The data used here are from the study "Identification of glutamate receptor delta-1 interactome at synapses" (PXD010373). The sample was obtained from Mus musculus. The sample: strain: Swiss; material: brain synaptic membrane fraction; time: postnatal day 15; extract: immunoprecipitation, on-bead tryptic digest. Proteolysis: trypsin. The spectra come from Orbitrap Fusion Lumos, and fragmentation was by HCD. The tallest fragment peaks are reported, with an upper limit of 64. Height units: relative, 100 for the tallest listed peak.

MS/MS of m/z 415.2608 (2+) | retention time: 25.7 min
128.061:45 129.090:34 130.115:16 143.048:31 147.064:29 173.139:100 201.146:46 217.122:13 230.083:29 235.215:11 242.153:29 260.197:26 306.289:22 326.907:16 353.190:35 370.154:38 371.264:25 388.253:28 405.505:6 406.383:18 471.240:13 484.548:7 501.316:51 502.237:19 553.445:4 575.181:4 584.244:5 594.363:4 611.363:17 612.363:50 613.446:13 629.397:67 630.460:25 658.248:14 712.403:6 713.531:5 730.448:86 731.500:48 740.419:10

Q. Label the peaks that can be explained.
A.
260.20  y2
388.25  y3
629.40  y5
730.45  y6
612.36  y5-NH3

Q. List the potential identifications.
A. VTQLQLK (0.98)